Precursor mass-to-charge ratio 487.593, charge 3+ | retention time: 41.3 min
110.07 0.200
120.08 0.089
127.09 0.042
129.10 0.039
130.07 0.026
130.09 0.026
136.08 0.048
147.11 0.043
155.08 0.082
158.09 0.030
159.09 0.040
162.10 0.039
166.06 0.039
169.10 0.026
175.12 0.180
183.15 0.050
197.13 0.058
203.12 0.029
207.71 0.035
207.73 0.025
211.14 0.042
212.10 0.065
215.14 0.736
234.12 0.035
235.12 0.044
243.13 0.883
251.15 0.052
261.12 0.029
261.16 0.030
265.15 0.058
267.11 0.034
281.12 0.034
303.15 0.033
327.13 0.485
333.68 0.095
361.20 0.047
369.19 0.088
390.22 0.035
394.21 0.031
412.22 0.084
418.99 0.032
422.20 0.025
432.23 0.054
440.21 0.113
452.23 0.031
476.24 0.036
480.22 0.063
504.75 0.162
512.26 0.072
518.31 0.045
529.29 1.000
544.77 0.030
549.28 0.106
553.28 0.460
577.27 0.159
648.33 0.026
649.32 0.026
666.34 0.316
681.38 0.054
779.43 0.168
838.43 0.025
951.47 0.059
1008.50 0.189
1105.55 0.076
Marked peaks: 175.12 y1 +R, 361.20 y2 +W, 432.23 y3 +A, 529.29 y4 +P, 265.15 y4++, 666.34 y5 +H, 333.68 y5++, 779.43 y6 +I, 390.22 y6++, 951.47 y8 +GD, 476.24 y8++, 1008.50 y9 +G, 504.75 y9++, 1105.55 y10 +P, 553.28 y10++, 369.19 y10+++, 243.13 b2 +IE, 158.09 y1-NH3, 512.26 y4-NH3, 649.32 y5-NH3, 544.77 y10-NH3++, 215.14 a2, 127.09 int PG-CO, 155.08 int PG, 169.10 int PA, 183.15 int LP-CO, 211.14 int LP, 212.10 int PGG, 235.12 int HP, 251.15 int IH, 327.13 int PGGD, 440.21 int PGGDI, 577.27 int PGGDIH, 110.07 immonium H, 159.09 immonium W
Sequence: IELPGGDIHPAWR
Confidence in the match: secure, 99%
Mods: none | Theoretical neutral mass: 1459.7572 Da | Intensity explained: 84% | Bonds covered: 10 of 12

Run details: Digested with trypsin. Fragment spectra were generated by HCD and measured on Q Exactive.